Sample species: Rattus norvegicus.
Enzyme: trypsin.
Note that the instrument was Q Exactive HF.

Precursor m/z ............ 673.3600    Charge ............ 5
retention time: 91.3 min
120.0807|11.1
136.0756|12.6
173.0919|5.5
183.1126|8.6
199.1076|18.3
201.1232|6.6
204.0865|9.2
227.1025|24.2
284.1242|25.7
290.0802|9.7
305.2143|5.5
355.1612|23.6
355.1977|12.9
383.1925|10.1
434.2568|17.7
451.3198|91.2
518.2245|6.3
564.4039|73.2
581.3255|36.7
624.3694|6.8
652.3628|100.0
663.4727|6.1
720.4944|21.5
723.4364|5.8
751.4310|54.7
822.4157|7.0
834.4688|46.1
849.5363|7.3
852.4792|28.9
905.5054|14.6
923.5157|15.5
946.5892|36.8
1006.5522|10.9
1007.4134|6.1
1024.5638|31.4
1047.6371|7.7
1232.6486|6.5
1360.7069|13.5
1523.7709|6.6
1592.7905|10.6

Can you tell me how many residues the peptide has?
The peptide has 25 residues.

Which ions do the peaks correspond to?
451.3198,y1
564.4039,y2
663.4727,y3
720.4944,y4
849.5363,y5
946.5892,y6
1047.6371,y7
434.2568,b1
581.3255,b2
652.3628,b3
751.4310,b4
852.4792,b5
923.5157,b6
1024.5638,b7
834.4688,b5-H2O
905.5054,b6-H2O
1006.5522,b7-H2O
1232.6486,b9-H2O
1360.7069,b10-H2O
1523.7709,b11-H2O
624.3694,a3
723.4364,a4
173.0919,internal TA
183.1126,internal VT-H2O
199.1076,internal TP
201.1232,internal VT
227.1025,internal PE
284.1242,internal PEG
290.0802,internal C(+57.02)E
355.1612,internal PEQ
383.1925,internal PEGV
518.2245,internal PEQY
120.0807,imm. F
136.0756,imm. Y
305.2143,intact tag

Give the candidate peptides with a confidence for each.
{"(+304.21)-EFAVTATPEQYSLC(+57.02)EVSVTPEGVIK(+304.21)": "almost certain"}

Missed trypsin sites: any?
Missed sites: 0.